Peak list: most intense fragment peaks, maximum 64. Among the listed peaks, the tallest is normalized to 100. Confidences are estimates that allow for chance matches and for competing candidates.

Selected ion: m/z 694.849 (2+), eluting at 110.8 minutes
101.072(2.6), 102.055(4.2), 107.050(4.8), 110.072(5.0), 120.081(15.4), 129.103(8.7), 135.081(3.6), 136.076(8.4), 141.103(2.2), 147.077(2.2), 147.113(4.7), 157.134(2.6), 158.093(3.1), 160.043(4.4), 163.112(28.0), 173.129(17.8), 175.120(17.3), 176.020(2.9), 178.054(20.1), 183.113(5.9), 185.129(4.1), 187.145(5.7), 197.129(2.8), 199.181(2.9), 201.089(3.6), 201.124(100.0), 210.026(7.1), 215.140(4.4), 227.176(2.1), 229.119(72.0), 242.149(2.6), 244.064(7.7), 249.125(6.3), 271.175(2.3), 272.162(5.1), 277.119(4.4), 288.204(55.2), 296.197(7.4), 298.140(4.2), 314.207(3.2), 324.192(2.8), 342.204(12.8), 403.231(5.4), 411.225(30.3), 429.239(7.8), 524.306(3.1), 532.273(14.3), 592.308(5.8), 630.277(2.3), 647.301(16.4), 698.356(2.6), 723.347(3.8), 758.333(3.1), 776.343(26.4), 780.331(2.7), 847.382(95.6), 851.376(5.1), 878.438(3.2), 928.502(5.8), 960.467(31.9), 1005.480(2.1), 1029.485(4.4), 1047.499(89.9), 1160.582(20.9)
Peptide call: DIISIAEDEDLR
Assignment confidence: almost certain
Calculated mass: 1387.6831 Da | Cleavages seen: 10 of 11 | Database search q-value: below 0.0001 | Species: Homo sapiens | Neutral mass: 1387.683 Da | Residues whose order the peaks leave open: D1-I2
What each peak is:
m/z 175.120: y1
m/z 288.204: y2
m/z 403.231: y3
m/z 532.273: y4
m/z 647.301: y5
m/z 776.343: y6
m/z 847.382: y7
m/z 960.467: y8
m/z 1047.499: y9
m/z 1160.582: y10
m/z 229.119: b2
m/z 342.204: b3
m/z 429.239: b4
m/z 158.093: y1-NH3
m/z 271.175: y2-NH3
m/z 630.277: y5-NH3
m/z 758.333: y6-H2O
m/z 1029.485: y9-H2O
m/z 324.192: b3-H2O
m/z 411.225: b4-H2O
m/z 524.306: b5-H2O
m/z 201.124: a2
m/z 314.207: a3
m/z 157.134: int(IA-CO)
m/z 185.129: int(IA)
m/z 199.181: int(II-CO)
m/z 201.089: int(AE)
m/z 227.176: int(II)
m/z 272.162: int(SIA)
m/z 102.055: immonium E

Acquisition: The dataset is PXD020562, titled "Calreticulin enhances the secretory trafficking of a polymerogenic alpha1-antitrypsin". Organism(s): Homo sapiens. Conditions of this sample: strain: Huh7.5; material: hepatoma cells; treatment: transfected with eYFP-ATZ; extract: GFP-Trap pull-down of eYFP-ATZ. Digestion of the proteins employed trypsin. Fragmentation: HCD.